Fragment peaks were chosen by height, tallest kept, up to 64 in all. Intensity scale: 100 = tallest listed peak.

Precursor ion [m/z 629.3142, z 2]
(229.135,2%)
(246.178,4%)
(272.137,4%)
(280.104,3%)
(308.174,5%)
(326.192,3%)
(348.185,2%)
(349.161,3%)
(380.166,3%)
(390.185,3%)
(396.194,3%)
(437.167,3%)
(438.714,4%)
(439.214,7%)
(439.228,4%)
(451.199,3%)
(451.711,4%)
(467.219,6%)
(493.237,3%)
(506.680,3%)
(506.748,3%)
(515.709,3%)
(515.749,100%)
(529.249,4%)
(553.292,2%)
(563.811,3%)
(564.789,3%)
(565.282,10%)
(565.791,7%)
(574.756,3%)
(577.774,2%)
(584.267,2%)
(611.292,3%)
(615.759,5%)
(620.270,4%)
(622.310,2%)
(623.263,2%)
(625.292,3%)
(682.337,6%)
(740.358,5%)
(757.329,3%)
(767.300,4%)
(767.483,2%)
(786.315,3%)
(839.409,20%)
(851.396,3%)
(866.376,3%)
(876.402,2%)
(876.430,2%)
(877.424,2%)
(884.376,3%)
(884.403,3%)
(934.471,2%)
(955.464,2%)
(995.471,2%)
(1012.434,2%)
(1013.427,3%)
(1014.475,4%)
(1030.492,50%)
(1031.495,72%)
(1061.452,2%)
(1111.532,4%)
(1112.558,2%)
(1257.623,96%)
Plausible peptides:
1) GAVPGH(cam)EGSYVK 75%
Neutral mass: 1256.614 Da
Interpreted peaks:
- 246.178: y2+
- 553.292: y5+
- 682.337: y6+
- 876.430: y7+
- 438.714: y7++
- 467.219: y8++
- 1030.492: y9+
- 515.749: y9++
- 565.282: y10++
- 1012.434: b10+
- 1111.532: b11+
- 506.748: y9-H2O++
- 1112.558: y10-NH3+
- 1257.623: precursor+
- 349.161: internal PGH(cam)
- 437.167: internal EGSY

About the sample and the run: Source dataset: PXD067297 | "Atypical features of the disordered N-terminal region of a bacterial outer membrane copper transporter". Sample source (organism): Caulobacter vibrioides NA1000. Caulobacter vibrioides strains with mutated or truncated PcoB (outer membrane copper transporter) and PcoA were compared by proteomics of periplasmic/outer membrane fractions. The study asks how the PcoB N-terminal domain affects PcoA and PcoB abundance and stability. Sample details: strain: NA1000; medium: PYE. The enzyme used for digestion was trypsin. The peptides were measured on timsTOF Pro.